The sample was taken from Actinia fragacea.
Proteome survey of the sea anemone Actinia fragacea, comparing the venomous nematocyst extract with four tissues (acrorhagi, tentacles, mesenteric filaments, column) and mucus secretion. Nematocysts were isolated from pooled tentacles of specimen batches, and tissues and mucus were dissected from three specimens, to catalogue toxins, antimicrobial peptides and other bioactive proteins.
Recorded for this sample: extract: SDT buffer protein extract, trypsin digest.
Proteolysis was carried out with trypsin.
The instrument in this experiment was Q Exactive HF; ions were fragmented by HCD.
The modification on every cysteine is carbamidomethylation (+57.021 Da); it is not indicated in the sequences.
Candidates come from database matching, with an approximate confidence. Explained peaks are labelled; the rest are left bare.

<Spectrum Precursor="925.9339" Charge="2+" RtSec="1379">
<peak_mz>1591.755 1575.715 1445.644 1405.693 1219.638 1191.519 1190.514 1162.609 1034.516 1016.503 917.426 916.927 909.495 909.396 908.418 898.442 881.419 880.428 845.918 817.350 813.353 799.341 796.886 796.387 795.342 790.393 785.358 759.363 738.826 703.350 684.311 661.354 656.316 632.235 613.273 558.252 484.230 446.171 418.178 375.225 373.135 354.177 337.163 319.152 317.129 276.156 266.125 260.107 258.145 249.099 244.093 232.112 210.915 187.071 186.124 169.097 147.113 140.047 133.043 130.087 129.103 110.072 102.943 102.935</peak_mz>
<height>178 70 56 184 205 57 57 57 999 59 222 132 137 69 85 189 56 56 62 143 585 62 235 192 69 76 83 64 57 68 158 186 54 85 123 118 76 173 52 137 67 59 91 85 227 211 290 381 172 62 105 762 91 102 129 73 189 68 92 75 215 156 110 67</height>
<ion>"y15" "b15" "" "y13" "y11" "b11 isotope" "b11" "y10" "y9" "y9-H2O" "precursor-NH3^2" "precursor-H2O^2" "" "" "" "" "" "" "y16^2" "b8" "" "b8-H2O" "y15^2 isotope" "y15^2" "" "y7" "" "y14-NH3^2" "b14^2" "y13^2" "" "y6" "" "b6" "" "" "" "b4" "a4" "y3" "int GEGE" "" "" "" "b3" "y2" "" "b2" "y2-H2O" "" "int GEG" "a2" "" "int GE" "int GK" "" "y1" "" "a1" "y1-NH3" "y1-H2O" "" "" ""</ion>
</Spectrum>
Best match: CVGEGEGKPFEGTQVEK
Certainty: 99%
Next best: n/a
Mods: only the fixed ones | Formula: C78H123N21O29S | Calculated monoisotopic mass: 1849.8516 Da | Error: +0.9 ppm | Explained intensity: 68% | Bond coverage: 12 of 16 | Order taken from the database: G5-E6, P9-F10, G12-Q14